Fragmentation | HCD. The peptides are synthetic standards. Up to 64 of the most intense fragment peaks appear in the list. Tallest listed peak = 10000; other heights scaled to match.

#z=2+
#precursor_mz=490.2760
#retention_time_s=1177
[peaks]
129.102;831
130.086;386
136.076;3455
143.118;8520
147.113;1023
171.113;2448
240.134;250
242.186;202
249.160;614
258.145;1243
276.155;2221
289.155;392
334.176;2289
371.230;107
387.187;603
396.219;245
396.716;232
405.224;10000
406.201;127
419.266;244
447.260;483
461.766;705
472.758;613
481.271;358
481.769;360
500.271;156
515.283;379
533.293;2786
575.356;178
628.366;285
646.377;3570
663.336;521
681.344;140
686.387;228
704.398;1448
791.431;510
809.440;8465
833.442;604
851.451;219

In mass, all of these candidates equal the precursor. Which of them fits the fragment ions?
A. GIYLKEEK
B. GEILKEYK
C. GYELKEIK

(A)
The number of matched b and y ions is 13 for A, 3 for B and 3 for C.

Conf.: 0.99
Peak assignments: y1-18 at 129.102 | y1-17 at 130.086 | imm. Y at 136.076 | a2 at 143.118 | y1 at 147.113 | b2 at 171.113 | int. LK at 242.186 | y2-18 at 258.145 | y2 at 276.155 | b3 at 334.176 | int. LKE at 371.230 | y3-18 at 387.187 | y6-18^2 at 396.219 | y6^2 at 405.224 | a4 at 419.266 | b4 at 447.260 | y7^2 at 461.766 | p-18^2 at 481.271 | p-17^2 at 481.769 | int. LKEE at 500.271 | y4-18 at 515.283 | y4 at 533.293 | b5 at 575.356 | y5-18 at 628.366 | y5 at 646.377 | b6-18 at 686.387 | b6 at 704.398 | y6-18 at 791.431 | y6 at 809.440 | b7 at 833.442